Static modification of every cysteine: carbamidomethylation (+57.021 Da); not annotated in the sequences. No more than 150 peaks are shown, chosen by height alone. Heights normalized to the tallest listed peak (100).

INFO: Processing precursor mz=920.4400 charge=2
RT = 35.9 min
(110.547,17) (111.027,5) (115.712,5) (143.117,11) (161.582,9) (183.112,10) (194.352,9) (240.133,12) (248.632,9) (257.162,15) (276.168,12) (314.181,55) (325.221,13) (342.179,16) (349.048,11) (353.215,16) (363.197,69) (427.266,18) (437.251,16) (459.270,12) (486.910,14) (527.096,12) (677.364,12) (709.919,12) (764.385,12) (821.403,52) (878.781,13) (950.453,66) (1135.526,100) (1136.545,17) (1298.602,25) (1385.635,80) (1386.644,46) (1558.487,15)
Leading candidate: GIGGGISYGQEGSSGAVSTR 0.99
PTMs: none | Error: -5.7 ppm | Matched intensity: 70% | Bonds covered: 10 of 19 | Source protein: Keratin-associated protein 1-5 (KRTAP1-5, Q9BYS1) | Precursor neutral mass: 1838.865 Da | Order taken from the database: G1-G5, G9-Q10, S14-V17, T19-R20
Ion assignments:
a2	143.117
y2	276.168
a5	314.181
b5	342.179
y3	363.197
b6-H2O	437.251
y7	677.364
y8	764.385
y9	821.403
y10	950.453
y12	1135.526
y13	1298.602
y14	1385.635
y14 iso1	1386.644

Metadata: Biological source: Homo sapiens. Fragmentation mode: HCD.